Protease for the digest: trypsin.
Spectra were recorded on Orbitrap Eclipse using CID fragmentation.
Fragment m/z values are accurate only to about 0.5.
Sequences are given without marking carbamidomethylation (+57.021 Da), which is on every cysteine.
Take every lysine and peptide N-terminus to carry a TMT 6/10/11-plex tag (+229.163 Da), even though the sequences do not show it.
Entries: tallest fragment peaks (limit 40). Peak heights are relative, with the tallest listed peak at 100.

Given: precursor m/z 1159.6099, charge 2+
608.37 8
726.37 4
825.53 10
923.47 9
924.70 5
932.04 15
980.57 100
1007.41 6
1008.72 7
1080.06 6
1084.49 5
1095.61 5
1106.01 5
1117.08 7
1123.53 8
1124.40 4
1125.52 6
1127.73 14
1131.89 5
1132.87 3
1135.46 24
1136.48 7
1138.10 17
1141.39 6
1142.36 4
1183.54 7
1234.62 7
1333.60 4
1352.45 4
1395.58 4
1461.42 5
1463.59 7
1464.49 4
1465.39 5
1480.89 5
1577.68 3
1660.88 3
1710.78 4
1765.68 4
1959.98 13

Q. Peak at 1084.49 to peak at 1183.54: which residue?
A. Observed difference: 99.05. Matching residue: valine (V). Residue mass: 99.07.

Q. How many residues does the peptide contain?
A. Residues: 17.

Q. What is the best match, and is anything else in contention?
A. EPPPGMFVVPDTVDMTK
Confidence in the match: 99%
Alternatives: nothing close

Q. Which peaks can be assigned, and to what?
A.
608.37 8 y_3
726.37 4 ?
825.53 10 ?
923.47 9 y_6
924.70 5 ?
932.04 15 y_15++
980.57 100 y_16++
1007.41 6 ?
1008.72 7 ?
1080.06 6 ?
1084.49 5 b_8
1095.61 5 ?
1106.01 5 ?
1117.08 7 ?
1123.53 8 ?
1124.40 4 ?
1125.52 6 ?
1127.73 14 ?
1131.89 5 ?
1132.87 3 ?
1135.46 24 y_8
1136.48 7 y_8 isotope
1138.10 17 ?
1141.39 6 ?
1142.36 4 ?
1183.54 7 b_9
1234.62 7 y_9
1333.60 4 y_10
1352.45 4 ?
1395.58 4 b_11
1461.42 5 ?
1463.59 7 ?
1464.49 4 ?
1465.39 5 ?
1480.89 5 y_11
1577.68 3 b_13-H2O
1660.88 3 ?
1710.78 4 b_14
1765.68 4 ?
1959.98 13 y_16

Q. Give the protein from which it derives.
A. Ubiquitin-conjugating enzyme E2 Z (Ube2z, Q3UE37), residues 116 to 132.

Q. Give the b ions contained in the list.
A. b8, b9, b11 and b14.

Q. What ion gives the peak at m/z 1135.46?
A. Assignment for m/z 1135.46: y_8, i.e. the last 8 residues (PDTVDMTK), charge 1+.

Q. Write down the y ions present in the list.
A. y3, y6, y8, y9, y10, y11, y15 and y16.